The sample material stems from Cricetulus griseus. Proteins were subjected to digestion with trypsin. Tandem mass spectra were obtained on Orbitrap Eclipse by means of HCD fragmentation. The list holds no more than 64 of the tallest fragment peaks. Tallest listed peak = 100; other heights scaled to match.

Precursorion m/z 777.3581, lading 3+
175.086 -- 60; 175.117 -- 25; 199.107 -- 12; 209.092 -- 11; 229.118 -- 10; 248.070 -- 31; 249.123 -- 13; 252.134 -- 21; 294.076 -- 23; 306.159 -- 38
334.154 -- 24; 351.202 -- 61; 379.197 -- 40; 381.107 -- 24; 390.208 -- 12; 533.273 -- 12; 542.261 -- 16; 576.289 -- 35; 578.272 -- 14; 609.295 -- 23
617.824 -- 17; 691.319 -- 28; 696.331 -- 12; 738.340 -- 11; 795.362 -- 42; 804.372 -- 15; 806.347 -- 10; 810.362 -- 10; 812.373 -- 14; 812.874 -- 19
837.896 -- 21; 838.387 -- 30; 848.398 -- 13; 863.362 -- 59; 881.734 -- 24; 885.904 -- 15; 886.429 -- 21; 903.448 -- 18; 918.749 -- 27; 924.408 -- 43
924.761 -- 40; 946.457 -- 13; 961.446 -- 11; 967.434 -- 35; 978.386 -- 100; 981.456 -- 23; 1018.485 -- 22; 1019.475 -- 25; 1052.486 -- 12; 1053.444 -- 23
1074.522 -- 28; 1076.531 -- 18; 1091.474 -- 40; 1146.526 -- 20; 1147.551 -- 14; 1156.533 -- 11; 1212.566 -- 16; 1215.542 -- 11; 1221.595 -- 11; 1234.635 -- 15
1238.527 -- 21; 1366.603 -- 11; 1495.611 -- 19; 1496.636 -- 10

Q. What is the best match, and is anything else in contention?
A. EPAVYFKEQFLDGDDWTNR
Certainty: firm

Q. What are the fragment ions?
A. 175.117 is y1 | 199.107 is a2 | 209.092 is b2-H2O | 379.197 is b4-H2O | 390.208 is y3 | 533.273 is internal-FKEQ | 542.261 is b5-H2O | 576.289 is y4 | 691.319 is y5 | 806.347 is y6 | 812.373 is y13++ | 812.874 is y13++ 13C | 863.362 is y7 | 885.904 is y14++ | 946.457 is b8-H2O | 967.434 is y15++ | 978.386 is y8 | 1052.486 is y17++ | 1074.522 is b9-H2O | 1091.474 is y9 | 1221.595 is b10-H2O | 1238.527 is y10 | 1366.603 is y11

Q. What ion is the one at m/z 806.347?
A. That peak, m/z 806.347, is y6: the last 6 residues (DDWTNR), charge 1+.

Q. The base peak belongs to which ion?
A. The signal at m/z 978.386 is annotated y8: the last 8 residues (DGDDWTNR), charge 1+.

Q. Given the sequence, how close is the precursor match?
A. The calculated m/z comes out at 777.3623, for an error of -5.4 ppm.

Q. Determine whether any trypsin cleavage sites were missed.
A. 1; cleavage was missed after K7.